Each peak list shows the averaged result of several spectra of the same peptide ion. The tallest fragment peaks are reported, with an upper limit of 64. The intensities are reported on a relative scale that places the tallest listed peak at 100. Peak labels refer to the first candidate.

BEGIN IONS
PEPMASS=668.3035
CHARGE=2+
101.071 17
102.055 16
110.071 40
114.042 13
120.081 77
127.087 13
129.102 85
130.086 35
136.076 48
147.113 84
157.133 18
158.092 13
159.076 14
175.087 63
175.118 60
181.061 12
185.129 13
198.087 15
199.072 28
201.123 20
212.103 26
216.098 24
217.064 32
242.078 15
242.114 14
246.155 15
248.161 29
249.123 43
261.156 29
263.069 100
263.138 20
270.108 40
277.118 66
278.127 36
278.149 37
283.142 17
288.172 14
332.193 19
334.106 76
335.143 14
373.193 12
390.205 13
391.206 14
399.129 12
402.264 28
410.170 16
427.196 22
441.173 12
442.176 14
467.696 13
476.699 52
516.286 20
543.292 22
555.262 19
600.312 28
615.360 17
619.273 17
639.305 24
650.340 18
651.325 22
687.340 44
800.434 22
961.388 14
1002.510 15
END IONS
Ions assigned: 147.113 = y1 +K, 261.156 = y2 +N, 332.193 = y3 +A, 543.292 = y5 +PN, 600.312 = y6 +G, 687.340 = y7 +S, 800.434 = y8 +L, 1002.510 = y9 +W(+15.99), 263.069 = b2 +M(+15.99)D, 334.106 = b3 +A, 129.102 = y1-H2O, 130.086 = y1-NH3, 199.072 = b2-CH4SO, 270.108 = b3-CH4SO, 242.114 = internal SGP, 283.142 = internal PNA
Sequences that fit:
1) M(+15.99)DAW(+15.99)LSGPNANK - 99%
PTMs: oxidation on M1 and oxidation on W4
Formula: C56H86N16O20S
Monoisotopic mass: 1334.5925 Da
Explained intensity: 36%
Protein: D-galactose/methyl-galactoside binding periplasmic protein MglB (mglB, P0AEE5)
Location: 215-226

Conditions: Organism: Escherichia coli. MS2 fragmentation method: HCD.